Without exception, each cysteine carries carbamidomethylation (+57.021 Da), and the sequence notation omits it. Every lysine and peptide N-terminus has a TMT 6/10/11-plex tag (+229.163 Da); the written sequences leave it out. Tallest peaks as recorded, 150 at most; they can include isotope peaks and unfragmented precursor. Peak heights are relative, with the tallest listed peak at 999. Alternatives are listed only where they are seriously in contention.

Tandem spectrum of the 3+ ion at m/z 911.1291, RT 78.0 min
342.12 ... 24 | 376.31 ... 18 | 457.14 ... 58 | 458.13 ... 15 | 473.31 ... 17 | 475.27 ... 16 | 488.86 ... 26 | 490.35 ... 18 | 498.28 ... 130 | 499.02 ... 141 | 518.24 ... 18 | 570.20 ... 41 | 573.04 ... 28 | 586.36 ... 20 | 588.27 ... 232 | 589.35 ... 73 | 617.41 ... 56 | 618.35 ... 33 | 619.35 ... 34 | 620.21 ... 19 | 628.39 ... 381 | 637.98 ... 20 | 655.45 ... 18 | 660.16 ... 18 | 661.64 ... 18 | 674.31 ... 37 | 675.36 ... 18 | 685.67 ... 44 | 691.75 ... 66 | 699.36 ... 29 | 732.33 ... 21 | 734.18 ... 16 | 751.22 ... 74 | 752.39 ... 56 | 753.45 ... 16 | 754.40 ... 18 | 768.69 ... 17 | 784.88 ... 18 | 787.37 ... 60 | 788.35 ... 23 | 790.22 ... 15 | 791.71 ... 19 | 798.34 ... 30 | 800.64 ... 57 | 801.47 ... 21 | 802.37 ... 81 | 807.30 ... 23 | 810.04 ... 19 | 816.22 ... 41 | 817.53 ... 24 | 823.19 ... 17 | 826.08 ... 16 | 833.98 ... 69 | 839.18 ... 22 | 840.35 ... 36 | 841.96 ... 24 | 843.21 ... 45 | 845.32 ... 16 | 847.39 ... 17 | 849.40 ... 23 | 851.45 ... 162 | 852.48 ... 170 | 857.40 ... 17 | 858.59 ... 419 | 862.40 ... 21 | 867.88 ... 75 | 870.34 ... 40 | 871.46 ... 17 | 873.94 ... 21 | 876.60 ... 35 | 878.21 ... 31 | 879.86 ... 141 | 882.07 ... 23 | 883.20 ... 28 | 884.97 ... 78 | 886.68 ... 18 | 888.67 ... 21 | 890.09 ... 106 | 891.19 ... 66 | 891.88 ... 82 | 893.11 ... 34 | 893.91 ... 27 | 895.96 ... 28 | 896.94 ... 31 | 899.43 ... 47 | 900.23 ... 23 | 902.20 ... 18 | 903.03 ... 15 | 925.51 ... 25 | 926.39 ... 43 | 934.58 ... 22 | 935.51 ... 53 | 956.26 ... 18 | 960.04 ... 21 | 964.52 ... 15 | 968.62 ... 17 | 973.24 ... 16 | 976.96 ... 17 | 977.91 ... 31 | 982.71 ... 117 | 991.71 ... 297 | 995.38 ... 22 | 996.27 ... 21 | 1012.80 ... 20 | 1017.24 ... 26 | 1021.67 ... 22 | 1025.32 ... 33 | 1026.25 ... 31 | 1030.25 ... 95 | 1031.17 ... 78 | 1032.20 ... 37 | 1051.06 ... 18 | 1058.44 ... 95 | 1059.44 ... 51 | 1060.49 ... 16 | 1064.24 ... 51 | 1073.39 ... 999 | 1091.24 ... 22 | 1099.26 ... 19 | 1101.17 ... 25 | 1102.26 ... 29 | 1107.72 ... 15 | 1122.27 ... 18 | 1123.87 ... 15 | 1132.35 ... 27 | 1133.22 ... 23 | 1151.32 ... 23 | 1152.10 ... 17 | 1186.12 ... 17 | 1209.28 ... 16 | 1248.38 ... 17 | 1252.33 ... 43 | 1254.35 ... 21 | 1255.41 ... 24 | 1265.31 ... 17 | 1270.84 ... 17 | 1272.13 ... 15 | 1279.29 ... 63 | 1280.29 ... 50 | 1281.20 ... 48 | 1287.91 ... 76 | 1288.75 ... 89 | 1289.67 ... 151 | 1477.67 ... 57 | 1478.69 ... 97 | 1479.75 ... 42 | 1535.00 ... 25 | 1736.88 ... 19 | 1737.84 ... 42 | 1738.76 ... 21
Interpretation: SNSVGIQDAFNDGSDSTFQKR
Probability: 0.90
Next best: none found
PTMs: only the fixed ones
Calculated mass: 2730.3615 Da
Explained intensity: 10%
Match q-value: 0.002
Protein match: AT-rich interactive domain-containing protein 1A (ARID1A, O14497)
Protein positions: 1182-1202
Stretches of unproven order: S1-N2, S3-V4, Q7-D8, A9-D12, G13-D15, S16-K20
Fragment annotation:
y13(2+)	851.45
y6(2+)	498.28
y17(2+)	1058.44
b14-18(2+)	802.37
b20(2+)	1279.29
b6	787.37
b12	1477.67
b4	617.41
b5	674.31
b6 M+1	788.35
y19(2+)	1151.32
b5 M+1	675.36

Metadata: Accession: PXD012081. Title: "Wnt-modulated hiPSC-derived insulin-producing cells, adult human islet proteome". In terms of species, the sample is from Homo sapiens. The sample: run type: fraction series; material: hiPSC-derived pancreatic endocrine cells and adult pancreatic islets (mixed in TMT pool); extract: basic pH reversed-phase peptide fraction. For digestion, trypsin was used. MS/MS on Orbitrap Fusion, fragmentation by CID. MS2 resolution: low (0.5 m/z tolerance).